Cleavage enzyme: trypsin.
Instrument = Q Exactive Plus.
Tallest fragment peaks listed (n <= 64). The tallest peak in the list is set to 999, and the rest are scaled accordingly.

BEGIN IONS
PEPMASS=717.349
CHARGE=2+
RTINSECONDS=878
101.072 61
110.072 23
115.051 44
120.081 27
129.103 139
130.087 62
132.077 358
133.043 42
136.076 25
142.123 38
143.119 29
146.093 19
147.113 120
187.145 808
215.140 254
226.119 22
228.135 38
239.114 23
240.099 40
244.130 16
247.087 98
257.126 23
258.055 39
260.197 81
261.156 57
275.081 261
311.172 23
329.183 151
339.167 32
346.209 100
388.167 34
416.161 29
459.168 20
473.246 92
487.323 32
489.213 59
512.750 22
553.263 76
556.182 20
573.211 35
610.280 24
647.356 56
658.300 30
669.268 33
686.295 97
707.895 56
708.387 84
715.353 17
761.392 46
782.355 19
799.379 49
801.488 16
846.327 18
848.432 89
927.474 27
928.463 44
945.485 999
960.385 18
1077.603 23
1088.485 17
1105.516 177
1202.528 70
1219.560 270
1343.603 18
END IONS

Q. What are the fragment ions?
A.
129.103  y1-18
130.087  y1-17
133.043  C(cam) immonium
147.113  y1
187.145  a2
215.140  b2
228.135  int IN
247.087  int NC(+57.02)-28
260.197  y2
275.081  int NC(+57.02)
311.172  b3-18
329.183  b3
388.167  int INC(+57.02)
459.168  int NC(+57.02)PS
473.246  y8(2+)
487.323  y4
489.213  b4
553.263  y9(2+)
573.211  int PSNC(+57.02)N
610.280  y10(2+)
647.356  y5
686.295  int PSNC(+57.02)NI
761.392  y6
848.432  y7
927.474  y8-18
928.463  y8-17
945.485  y8
1088.485  y9-17
1105.516  y9
1202.528  y10-17
1219.560  y10

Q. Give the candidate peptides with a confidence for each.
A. TINC(+57.02)PSNC(+57.02)NIIK
Chance of being right: 0.99